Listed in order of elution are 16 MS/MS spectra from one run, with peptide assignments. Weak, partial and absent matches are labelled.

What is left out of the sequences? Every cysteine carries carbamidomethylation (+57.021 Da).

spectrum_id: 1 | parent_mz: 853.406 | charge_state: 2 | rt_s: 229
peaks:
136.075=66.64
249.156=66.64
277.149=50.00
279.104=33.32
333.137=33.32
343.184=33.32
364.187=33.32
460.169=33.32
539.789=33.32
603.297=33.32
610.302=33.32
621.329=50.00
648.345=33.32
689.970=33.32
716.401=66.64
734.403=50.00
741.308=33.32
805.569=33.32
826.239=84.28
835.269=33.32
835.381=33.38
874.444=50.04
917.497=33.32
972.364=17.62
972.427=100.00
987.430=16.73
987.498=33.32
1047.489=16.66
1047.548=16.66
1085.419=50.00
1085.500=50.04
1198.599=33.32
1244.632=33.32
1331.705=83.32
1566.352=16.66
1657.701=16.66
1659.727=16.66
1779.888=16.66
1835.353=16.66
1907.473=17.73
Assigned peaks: 972.427 y8+ | 1331.705 y13-H3PO4+ | 136.075 immonium Y | 249.156 a2+ | 716.401 b7-H2O+ | 874.444 y8-H3PO4+ | 1085.500 y9+ | 621.329 b6+ | 734.403 b7+ | 364.187 b3+ | 648.345 y6-H3PO4+ | 987.498 y9-H3PO4+ | 1198.599 y10+ | 1244.632 y12-H3PO4+ | 1047.548 b10+
Rank 1: YLSGSIIPESTFS(ph)PK
Conf.: low
Next best: YLSGSIIPEST(ph)FSPK [very low]; YLSGSIIPES(ph)TFSPK [very low]

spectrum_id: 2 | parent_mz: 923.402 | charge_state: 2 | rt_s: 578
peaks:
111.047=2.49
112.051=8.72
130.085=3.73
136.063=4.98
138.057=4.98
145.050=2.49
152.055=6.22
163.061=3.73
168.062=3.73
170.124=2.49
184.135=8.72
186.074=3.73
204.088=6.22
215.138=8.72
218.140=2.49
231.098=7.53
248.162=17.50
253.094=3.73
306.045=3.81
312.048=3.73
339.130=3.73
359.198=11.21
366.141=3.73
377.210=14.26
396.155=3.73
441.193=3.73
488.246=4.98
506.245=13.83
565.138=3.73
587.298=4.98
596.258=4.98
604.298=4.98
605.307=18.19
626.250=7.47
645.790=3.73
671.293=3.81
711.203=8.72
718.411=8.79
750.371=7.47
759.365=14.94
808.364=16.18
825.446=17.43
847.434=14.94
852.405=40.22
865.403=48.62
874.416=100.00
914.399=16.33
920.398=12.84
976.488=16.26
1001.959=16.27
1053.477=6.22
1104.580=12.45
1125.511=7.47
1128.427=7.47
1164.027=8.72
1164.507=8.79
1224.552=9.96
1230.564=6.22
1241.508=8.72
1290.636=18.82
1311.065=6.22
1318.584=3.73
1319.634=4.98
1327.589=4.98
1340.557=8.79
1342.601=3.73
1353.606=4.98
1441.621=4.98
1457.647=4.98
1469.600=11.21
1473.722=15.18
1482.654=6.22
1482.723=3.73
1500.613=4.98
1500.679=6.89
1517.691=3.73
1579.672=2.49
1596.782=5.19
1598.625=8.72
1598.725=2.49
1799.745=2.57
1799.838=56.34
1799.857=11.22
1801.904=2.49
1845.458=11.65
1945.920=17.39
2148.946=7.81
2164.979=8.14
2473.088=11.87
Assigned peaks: 874.416 parent-H3PO4++ | 1290.636 y11+ | 605.307 y5+ | 248.162 y2+ | 914.399 parent-H2O++ | 976.488 y8+ | 808.364 y14++ | 759.365 y14-H3PO4++ | 847.434 y7+ | 377.210 y3+ | 506.245 y4+ | 1104.580 y9+ | 359.198 y3-H2O+ | 1469.600 b13+ | 718.411 y6+ | 1340.557 b12+ | 1241.508 b11+ | 1598.625 b14+ | 231.098 b2+ | 1128.427 b10+ | 1500.679 b14-H3PO4+ | 587.298 y5-H2O+ | 1441.621 a13+ | 1457.647 y12+ | 130.085 y1-NH3+
Rank 1: TEGTS(ph)GEKEEIVEETK
Conf.: high
Next best: TEGT(ph)SGEKEEIVEETK [very low]
Order not shown by the fragments: T1-E2, G3-T4, G6-E7, T15-K16

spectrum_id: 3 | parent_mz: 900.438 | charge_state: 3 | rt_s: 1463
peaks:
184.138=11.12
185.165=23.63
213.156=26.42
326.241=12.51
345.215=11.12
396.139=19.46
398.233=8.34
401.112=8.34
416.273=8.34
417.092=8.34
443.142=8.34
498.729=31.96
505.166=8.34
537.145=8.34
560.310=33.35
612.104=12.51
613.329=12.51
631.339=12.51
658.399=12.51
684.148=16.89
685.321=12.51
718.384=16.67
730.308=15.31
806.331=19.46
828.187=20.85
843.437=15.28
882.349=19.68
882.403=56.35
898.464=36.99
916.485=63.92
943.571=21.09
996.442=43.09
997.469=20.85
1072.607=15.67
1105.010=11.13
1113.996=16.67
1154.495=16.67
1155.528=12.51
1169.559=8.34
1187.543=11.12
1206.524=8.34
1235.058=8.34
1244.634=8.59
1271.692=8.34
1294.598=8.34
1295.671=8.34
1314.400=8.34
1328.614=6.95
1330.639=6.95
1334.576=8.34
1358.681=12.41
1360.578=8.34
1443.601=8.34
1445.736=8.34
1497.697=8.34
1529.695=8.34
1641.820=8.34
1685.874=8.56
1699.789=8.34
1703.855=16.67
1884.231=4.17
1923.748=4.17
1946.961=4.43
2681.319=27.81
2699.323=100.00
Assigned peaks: 996.442 y10+ | 898.464 y10-H3PO4+ | 560.310 y6+ | 498.729 y10++ | 213.156 b2+ | 185.165 a2+ | 943.571 b10+ | 718.384 y8+ | 1113.996 y25++ | 1703.855 b19+ | 1072.607 b11+ | 326.241 b3+ | 658.399 b7+ | 685.321 y15++ | 1358.681 y16-H3PO4+ | 1105.010 y25-H2O++ | 1187.543 y26++ | 1244.634 y28-H3PO4++ | 1685.874 b19-H2O+ | 1235.058 y27-H2O++ | 1294.598 y14-H2O+
Rank 1: LVLFGGATALEGNSGGTGTPT(ph)SAGSAGIR
Conf.: moderate

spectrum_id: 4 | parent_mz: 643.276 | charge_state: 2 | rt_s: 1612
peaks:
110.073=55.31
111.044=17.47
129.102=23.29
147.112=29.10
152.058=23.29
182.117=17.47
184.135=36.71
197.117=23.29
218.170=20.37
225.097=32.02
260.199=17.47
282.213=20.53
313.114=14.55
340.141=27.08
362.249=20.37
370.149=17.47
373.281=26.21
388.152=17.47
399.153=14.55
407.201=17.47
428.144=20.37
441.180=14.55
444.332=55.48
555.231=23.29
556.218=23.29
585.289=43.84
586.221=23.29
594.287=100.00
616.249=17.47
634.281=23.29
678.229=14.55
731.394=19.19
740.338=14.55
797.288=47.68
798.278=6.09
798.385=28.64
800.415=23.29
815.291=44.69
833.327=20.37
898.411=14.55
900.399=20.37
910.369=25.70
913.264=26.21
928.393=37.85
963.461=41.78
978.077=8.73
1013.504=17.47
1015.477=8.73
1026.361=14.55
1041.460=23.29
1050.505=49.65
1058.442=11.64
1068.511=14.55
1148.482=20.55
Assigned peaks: 594.287 parent-H3PO4++ | 110.073 immonium H | 1050.505 y9-H3PO4+ | 815.291 b7-H3PO4+ | 963.461 y8-H3PO4+ | 928.393 b8-H3PO4+ | 225.097 b2+ | 147.112 y1+ | 373.281 y3+ | 913.264 b7+ | 129.102 y1-H2O+ | 586.221 b5-H3PO4+ | 634.281 parent-H2O++ | 800.415 y7-H3PO4+ | 1041.460 b9-H3PO4+ | 1148.482 y9+ | 731.394 y6+ | 260.199 y2+ | 370.149 b3-H2O+ | 441.180 y7-NH3++ | 1026.361 b8+
Rank 1: HSYS(ph)ENDLLK
Conf.: very high
Order not shown by the fragments: Y3-S4, E5-D7

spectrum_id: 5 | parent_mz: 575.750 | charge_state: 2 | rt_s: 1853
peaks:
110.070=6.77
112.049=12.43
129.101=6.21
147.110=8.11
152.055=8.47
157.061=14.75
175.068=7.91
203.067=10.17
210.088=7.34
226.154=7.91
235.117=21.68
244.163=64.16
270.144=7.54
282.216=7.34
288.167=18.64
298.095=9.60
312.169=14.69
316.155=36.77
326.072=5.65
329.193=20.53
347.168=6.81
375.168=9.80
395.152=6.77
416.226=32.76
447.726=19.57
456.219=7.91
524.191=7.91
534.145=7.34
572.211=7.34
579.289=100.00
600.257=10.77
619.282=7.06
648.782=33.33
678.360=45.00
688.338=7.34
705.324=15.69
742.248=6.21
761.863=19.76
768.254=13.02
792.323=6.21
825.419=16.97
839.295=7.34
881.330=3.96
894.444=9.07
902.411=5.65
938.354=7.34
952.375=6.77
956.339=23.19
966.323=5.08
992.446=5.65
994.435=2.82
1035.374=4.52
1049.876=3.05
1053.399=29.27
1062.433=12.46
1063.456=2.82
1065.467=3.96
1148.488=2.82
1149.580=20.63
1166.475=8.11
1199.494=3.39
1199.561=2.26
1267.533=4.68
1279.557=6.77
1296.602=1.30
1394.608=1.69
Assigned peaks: 579.289 y5+ | 678.360 y6+ | 416.226 y4+ | 329.193 y3+ | 447.726 y8-H3PO4++ | 825.419 y7+ | 312.169 y3-NH3+ | 1062.433 y9-NH3+ | 375.168 b4-H3PO4+ | 894.444 y8-H3PO4+ | 572.211 b5+ | 326.072 b3+
Rank 1: ASS(ph)FVYSPGR
Conf.: high
Next best: AS(ph)SFVYSPGR [very low]
Order not shown by the fragments: A1-S3, P8-R10

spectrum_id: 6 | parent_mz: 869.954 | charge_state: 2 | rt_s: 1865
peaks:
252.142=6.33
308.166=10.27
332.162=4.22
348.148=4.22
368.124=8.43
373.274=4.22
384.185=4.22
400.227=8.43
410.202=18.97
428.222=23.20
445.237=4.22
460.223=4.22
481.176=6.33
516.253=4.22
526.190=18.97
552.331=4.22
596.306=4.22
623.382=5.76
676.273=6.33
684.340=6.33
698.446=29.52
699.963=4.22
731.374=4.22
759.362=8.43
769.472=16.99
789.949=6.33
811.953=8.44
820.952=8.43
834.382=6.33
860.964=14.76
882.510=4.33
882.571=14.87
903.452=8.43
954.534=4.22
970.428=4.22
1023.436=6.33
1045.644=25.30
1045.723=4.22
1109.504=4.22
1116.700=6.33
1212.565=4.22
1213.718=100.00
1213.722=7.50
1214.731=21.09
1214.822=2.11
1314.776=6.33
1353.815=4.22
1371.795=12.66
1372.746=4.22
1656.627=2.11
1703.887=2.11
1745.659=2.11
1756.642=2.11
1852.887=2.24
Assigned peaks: 1213.718 y11+ | 698.446 y6+ | 1045.644 y9+ | 428.222 b5-H3PO4+ | 1214.731 y11+ iso1 | 526.190 b5+ | 769.472 y7+ | 882.571 y8+ | 860.964 parent-H2O++ | 1371.795 y13+ | 368.124 b3+ | 759.362 b8-H3PO4+ | 820.952 parent-H3PO4++ | 676.273 b7-H2O+ | 1023.436 b10-H2O+ | 1314.776 y12+ | 332.162 internal-PAY | 373.274 y3+ | 596.306 b7-H3PO4+ | 970.428 b9+
Rank 1: S(ph)TVGTPAYIAPEVLLK
Conf.: high
Next best: ST(ph)VGTPAYIAPEVLLK [very low]
Order not shown by the fragments: S1-V3, P6-A7, P11-V13, L14-K16

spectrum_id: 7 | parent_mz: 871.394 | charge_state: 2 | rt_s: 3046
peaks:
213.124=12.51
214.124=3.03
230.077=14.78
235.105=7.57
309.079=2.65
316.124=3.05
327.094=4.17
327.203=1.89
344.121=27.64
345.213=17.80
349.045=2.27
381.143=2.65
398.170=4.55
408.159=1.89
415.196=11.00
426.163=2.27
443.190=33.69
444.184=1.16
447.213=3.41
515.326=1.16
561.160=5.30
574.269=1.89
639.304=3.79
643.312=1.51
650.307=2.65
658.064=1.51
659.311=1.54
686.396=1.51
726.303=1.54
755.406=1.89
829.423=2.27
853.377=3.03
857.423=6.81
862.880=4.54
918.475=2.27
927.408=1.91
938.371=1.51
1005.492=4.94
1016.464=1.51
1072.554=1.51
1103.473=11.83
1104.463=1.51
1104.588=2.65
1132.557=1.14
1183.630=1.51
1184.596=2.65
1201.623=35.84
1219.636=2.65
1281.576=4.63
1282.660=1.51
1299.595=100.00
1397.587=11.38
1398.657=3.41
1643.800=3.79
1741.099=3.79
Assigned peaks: 1299.595 y12+ | 1201.623 y12-H3PO4+ | 443.190 b4+ | 344.121 b3+ | 345.213 y3+ | 230.077 b2+ | 1103.473 y10+ | 1397.587 b13+ | 415.196 a4+ | 1005.492 y10-H3PO4+ | 1281.576 y12-H2O+ | 862.880 parent-NH3++ | 327.094 b3-NH3+ | 639.304 b6+ | 1398.657 y13+ | 316.124 a3+ | 853.377 y8+ | 650.307 y12++ | 1104.588 y11-H3PO4+ | 426.163 b4-NH3+ | 918.475 y9-H3PO4+ | 327.203 y3-H2O+ | 755.406 y8-H3PO4+ | 686.396 y7+ | 1016.464 y9+ | 515.326 y5+
Rank 1: DNNVPVSYS(ph)GNGIPTK
Conf.: very high
Order not shown by the fragments: D1-N2, P5-V6, G10-N11, G12-I13, P14-K16

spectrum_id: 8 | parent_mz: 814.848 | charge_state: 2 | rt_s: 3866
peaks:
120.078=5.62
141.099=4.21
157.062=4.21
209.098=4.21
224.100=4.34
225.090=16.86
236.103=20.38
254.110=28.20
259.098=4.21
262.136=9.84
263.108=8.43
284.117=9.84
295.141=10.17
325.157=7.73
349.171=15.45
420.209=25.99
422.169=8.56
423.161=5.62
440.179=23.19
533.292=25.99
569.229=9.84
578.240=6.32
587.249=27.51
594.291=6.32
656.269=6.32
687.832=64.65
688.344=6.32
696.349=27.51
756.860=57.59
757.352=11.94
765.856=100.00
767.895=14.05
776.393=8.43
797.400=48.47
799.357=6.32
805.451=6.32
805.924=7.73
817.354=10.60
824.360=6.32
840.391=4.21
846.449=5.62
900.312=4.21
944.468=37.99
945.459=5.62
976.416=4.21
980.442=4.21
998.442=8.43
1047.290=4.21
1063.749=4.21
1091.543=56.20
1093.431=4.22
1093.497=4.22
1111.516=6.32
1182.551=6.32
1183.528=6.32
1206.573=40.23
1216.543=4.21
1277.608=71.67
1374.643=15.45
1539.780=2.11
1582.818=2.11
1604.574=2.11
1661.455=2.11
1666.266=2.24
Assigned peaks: 765.856 parent-H3PO4++ | 1277.608 y11+ | 687.832 y12++ | 1091.543 y9+ | 797.400 y7+ | 1206.573 y10+ | 944.468 y8+ | 254.110 b3-H3PO4+ | 587.249 b6-H3PO4+ | 696.349 y6+ | 420.209 y4+ | 533.292 y5+ | 440.179 b5-H3PO4+ | 349.171 y3+ | 1374.643 y12+ | 295.141 internal-FF | 262.136 y2+ | 998.442 b9-H3PO4+ | 325.157 b4-H3PO4+ | 1111.516 b10-H3PO4+ | 1182.551 b11-H3PO4+ | 120.078 immonium F | 157.062 b2-H3PO4+
Rank 1: S(ph)SPADFFTYLASDK
Conf.: low
Next best: SS(ph)PADFFTYLASDK [low]

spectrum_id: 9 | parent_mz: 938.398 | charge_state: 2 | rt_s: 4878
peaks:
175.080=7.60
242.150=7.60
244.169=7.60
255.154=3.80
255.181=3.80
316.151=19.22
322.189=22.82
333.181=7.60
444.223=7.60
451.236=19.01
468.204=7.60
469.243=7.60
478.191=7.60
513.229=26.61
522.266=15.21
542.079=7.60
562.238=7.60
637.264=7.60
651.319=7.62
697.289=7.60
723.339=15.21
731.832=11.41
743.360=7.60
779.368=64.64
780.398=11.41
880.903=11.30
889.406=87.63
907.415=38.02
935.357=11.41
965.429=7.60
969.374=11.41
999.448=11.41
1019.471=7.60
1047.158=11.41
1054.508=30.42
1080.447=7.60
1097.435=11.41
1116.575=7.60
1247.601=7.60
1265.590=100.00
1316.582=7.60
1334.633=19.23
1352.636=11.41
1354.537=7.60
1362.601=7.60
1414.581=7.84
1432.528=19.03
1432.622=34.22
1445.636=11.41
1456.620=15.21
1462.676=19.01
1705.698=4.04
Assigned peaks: 1265.590 y10+ | 889.406 parent-H3PO4++ | 779.368 y6+ | 907.415 y7+ | 1054.508 y8+ | 513.229 b5-H3PO4+ | 322.189 y2+ | 1334.633 y11-H3PO4+ | 316.151 b3+ | 451.236 y3+ | 1462.676 y12-H3PO4+ | 522.266 y4+ | 1456.620 b13-H3PO4+ | 731.832 y12-H3PO4++ | 969.374 b8+ | 999.448 b9-H3PO4+ | 1097.435 b9+ | 1414.581 y11-H2O+ | 651.319 y5+ | 242.150 internal-IQ | 1247.601 y10-H2O+ | 1354.537 b11+
Rank 1: SDIQS(ph)PNFQQEAEFR
Conf.: very high
Order not shown by the fragments: S1-I3, Q4-S5, P6-N7, F14-R15

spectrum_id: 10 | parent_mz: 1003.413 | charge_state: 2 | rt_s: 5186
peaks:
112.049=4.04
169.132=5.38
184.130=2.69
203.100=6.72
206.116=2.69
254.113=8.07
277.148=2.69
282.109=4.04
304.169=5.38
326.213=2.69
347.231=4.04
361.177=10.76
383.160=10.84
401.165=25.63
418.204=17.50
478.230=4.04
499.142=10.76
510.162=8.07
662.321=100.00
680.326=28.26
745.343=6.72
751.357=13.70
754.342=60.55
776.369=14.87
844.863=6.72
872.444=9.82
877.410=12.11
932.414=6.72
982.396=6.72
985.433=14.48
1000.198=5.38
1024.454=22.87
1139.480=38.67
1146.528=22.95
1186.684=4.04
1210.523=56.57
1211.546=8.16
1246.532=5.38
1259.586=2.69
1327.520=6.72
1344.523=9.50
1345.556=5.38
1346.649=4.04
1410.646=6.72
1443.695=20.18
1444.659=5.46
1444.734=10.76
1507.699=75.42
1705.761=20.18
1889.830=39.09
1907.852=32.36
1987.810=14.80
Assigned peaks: 662.321 y6+ | 1507.699 y14+ | 754.342 y14++ | 1210.523 y11+ | 1139.480 y10+ | 401.165 b4-H3PO4+ | 1024.454 y9+ | 1443.695 y14-CH4SO+ | 1705.761 y16-H3PO4+ | 418.204 y4+ | 776.369 y7+ | 877.410 y8+ | 361.177 y3+ | 499.142 b4+ | 1344.523 b12+ | 203.100 b2+ | 745.343 y14-H2O++ | 982.396 b9+ | 1410.646 y13+ | 1246.532 b12-H3PO4+
Rank 1: TTS(ph)EPSLADM(ox)TNPFGGER
Conf.: high
Order not shown by the fragments: S3-E4, S6-L7, P13-F14, G16-R18

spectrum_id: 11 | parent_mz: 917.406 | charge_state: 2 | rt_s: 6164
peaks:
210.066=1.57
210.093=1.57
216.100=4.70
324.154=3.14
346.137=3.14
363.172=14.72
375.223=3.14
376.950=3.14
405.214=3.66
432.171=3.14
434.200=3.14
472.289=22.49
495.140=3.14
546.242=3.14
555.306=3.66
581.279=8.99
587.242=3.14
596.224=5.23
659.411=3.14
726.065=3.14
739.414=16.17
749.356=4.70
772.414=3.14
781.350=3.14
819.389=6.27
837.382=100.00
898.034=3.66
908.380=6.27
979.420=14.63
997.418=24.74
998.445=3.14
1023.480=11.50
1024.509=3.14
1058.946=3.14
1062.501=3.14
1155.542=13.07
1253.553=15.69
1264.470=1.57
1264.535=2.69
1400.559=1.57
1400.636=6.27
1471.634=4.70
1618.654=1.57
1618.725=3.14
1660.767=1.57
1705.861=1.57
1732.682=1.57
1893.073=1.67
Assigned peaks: 837.382 y7+ | 997.418 b9+ | 472.289 y4+ | 739.414 y7-H3PO4+ | 1253.553 y11+ | 363.172 b3+ | 979.420 b9-H2O+ | 1155.542 y11-H3PO4+ | 1023.480 y9+ | 581.279 b5+ | 819.389 y7-H2O+ | 1400.636 y12+ | 216.100 b2+ | 1471.634 y13+ | 346.137 b3-NH3+ | 434.200 b4+ | 1618.725 y14+ | 1264.535 b12-H3PO4+
Rank 1: SQFAFDDSVPST(ph)PLSR
Conf.: moderate
Next best: SQFAFDDSVPS(ph)TPLSR [very low]

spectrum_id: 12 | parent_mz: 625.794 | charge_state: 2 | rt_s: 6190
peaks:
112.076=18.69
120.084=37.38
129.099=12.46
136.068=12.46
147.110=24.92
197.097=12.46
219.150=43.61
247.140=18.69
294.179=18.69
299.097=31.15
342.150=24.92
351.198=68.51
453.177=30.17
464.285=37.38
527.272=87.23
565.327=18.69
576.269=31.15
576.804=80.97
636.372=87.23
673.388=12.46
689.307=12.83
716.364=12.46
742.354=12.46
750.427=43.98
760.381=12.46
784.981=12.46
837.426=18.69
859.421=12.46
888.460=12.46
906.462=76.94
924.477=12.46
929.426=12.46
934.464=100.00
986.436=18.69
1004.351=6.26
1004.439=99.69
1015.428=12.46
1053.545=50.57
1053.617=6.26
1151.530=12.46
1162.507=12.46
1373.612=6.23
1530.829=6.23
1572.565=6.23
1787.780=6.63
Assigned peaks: 1004.439 y9+ | 527.272 y10-H3PO4++ | 636.372 y6+ | 576.804 parent-H3PO4++ | 906.462 y9-H3PO4+ | 351.198 y3+ | 1053.545 y10-H3PO4+ | 750.427 y7+ | 219.150 a2+ | 464.285 y4+ | 576.269 y10++ | 147.110 y1+ | 247.140 b2+ | 294.179 y2+ | 565.327 y5+ | 837.426 y8+ | 986.436 y9-H2O+ | 859.421 b9-H3PO4+ | 1151.530 y10+
Rank 1: VFS(ph)SNATLGFK
Conf.: moderate
Next best: VFSS(ph)NATLGFK [very low]

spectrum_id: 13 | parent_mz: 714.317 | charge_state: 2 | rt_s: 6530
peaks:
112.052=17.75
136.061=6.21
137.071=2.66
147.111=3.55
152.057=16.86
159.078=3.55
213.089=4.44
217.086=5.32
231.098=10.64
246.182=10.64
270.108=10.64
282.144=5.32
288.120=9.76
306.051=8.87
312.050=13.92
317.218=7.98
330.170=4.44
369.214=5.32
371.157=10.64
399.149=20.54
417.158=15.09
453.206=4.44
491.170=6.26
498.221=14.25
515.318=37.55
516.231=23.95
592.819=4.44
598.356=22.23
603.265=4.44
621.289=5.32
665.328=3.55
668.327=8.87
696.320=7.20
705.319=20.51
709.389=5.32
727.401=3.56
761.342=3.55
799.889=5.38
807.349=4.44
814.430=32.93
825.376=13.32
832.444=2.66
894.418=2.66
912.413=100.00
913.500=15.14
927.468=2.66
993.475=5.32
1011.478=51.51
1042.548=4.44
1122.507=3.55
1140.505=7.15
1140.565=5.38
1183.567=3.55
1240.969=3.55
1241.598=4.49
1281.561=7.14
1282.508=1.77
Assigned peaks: 912.413 y8+ | 1011.478 y9+ | 515.318 y5+ | 814.430 y8-H3PO4+ | 516.231 b5+ | 598.356 y6-H3PO4+ | 399.149 b4-H2O+ | 705.319 parent-H2O++ | 913.500 y9-H3PO4+ | 417.158 b4+ | 498.221 b5-H2O+ | 825.376 y7+ | 231.098 internal-TE | 246.182 y2+ | 270.108 b3-H2O+ | 288.120 b3+ | 317.218 y3+ | 696.320 y6+ | 1140.505 y10+ | 369.214 internal-PTAV | 621.289 y11++ | 993.475 y9-H2O+ | 213.089 internal-TE-H2O | 603.265 b6+ | 807.349 y7-H2O+ | 1042.548 y10-H3PO4+ | 727.401 y7-H3PO4+ | 147.111 y1+ | 159.078 a2+ | 665.328 parent-H3PO4++ | 1122.507 y10-H2O+ | 1183.567 b12-H3PO4+
Rank 1: ADTEVSET(ph)PTAVK
Conf.: very high
Order not shown by the fragments: A1-D2, P9-T10

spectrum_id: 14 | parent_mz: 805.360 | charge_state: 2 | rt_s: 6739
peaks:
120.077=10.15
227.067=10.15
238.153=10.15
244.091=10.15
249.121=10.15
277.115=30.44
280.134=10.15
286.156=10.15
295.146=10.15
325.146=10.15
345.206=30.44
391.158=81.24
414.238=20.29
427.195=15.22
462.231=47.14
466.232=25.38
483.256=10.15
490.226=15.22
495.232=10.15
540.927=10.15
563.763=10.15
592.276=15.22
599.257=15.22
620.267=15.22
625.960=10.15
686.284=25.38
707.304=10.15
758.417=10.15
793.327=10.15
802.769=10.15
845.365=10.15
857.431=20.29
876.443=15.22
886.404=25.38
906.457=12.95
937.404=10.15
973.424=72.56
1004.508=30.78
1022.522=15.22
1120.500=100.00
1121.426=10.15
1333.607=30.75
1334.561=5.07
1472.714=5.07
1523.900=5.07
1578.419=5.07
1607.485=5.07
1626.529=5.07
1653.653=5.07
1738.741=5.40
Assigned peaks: 1120.500 y10+ | 391.158 b3+ | 973.424 y9+ | 1333.607 y12+ | 277.115 b2+ | 686.284 y6+ | 886.404 y8+ | 414.238 y4-H3PO4+ | 490.226 b4+ | 620.267 b5-NH3+ | 1022.522 y10-H3PO4+ | 244.091 internal-EN | 249.121 a2+ | 707.304 b6-NH3+
Rank 1: FENVFSSISSS(ph)PTK
Conf.: low
Next best: FENVFSSISSSPT(ph)K [low]

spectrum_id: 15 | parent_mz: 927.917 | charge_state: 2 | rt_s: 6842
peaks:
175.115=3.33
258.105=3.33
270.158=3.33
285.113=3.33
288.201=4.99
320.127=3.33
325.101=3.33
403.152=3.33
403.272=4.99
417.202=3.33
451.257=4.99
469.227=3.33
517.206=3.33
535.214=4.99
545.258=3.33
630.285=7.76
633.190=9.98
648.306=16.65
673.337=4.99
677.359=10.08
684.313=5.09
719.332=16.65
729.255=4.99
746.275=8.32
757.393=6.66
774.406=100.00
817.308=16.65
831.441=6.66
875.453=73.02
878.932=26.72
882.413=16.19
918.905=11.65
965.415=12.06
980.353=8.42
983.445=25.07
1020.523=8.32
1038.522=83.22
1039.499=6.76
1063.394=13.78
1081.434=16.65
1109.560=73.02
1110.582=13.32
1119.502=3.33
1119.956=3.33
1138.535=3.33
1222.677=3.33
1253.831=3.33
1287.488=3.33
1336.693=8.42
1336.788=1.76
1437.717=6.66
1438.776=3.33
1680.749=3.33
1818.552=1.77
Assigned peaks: 774.406 y6+ | 1038.522 y8+ | 875.453 y7+ | 1109.560 y9+ | 878.932 parent-H3PO4++ | 983.445 b9-H3PO4+ | 648.306 b6-H3PO4+ | 719.332 b7-H3PO4+ | 817.308 b7+ | 1081.434 b9+ | 882.413 b8-H3PO4+ | 1063.394 b9-H2O+ | 918.905 parent-H2O++ | 677.359 y5+ | 633.190 b5+ | 1336.693 y11+ | 746.275 b6+ | 1020.523 y8-H2O+ | 757.393 y6-NH3+ | 1437.717 y12+ | 288.201 y2+ | 535.214 b5-H3PO4+ | 729.255 b6-NH3+ | 320.127 b3-H3PO4+ | 1680.749 b14+
Rank 1: S(ph)YSTNLAYTPPEYLR
Conf.: moderate
Next best: SYS(ph)TNLAYTPPEYLR [very low]

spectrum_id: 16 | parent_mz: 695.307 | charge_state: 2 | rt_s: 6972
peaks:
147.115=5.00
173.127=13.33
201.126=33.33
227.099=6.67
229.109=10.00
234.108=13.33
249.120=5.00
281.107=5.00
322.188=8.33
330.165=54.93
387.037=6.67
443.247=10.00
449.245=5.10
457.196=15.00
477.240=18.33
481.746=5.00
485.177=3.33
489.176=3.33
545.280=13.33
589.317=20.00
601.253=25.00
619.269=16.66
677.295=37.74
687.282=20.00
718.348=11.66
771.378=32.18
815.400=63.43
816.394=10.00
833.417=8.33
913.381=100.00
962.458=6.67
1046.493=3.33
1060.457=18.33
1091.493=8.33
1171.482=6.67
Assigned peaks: 913.381 y7+ | 815.400 y7-H3PO4+ | 330.165 b3+ | 201.126 b2+ | 589.317 y5-H3PO4+ | 687.282 y5+ | 477.240 b4+ | 1060.457 y8+ | 457.196 y7++ | 173.127 a2+ | 718.348 y6-H3PO4+ | 322.188 y2+ | 962.458 y8-H3PO4+ | 1171.482 y9-H2O+ | 481.746 y8-H3PO4++ | 489.176 y3+
Rank 1: SLEFPEPTS(ph)FR
Conf.: moderate
Next best: SLEFPEPT(ph)SFR [very low]

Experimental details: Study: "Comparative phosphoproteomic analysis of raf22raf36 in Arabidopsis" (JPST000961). Sample origin: Arabidopsis thaliana. Protease for the digest: trypsin. MS used: TripleTOF 5600.